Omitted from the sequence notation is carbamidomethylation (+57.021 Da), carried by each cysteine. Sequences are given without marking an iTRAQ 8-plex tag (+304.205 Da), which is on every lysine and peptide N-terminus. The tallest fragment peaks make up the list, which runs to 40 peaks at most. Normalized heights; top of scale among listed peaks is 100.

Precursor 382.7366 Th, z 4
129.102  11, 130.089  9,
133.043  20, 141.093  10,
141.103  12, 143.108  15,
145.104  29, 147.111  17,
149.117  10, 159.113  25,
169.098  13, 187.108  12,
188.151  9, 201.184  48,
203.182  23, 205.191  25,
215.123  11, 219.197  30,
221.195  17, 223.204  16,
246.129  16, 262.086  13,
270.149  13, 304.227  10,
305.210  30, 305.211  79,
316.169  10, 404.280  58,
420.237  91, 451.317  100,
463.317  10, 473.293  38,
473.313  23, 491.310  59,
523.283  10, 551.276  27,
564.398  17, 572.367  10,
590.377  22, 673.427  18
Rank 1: VSVTCLIK
Reliability: secure
Molecular formula: C54[13C]14H122N16[15N]2O18S; Mass error: -9.3 ppm; Explained intensity: 32%; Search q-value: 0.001; Order not shown by the fragments: T4-L6
Peak annotations:
129.102  11 unknown, 130.089  9 unknown,
133.043  20 C(cam) immonium, 141.093  10 unknown,
141.103  12 unknown, 143.108  15 unknown,
145.104  29 unknown, 147.111  17 unknown,
149.117  10 unknown, 159.113  25 unknown,
169.098  13 unknown, 187.108  12 unknown,
188.151  9 unknown, 201.184  48 unknown,
203.182  23 unknown, 205.191  25 unknown,
215.123  11 unknown, 219.197  30 unknown,
221.195  17 unknown, 223.204  16 unknown,
246.129  16 unknown, 262.086  13 unknown,
270.149  13 unknown, 304.227  10 unknown,
305.210  30 cleaved tag, 305.211  79 unknown,
316.169  10 unknown, 404.280  58 b1,
420.237  91 unknown, 451.317  100 y1,
463.317  10 a2, 473.293  38 unknown,
473.313  23 unknown, 491.310  59 b2,
523.283  10 unknown, 551.276  27 unknown,
564.398  17 y2, 572.367  10 b3-H2O,
590.377  22 b3, 673.427  18 unknown

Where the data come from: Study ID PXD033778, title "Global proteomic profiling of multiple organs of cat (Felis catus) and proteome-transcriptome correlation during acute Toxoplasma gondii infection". The analysed material came from Felis catus. Sample details: time: 7 days post-infection. The proteins were cleaved with trypsin. Which instrument? TripleTOF 5600.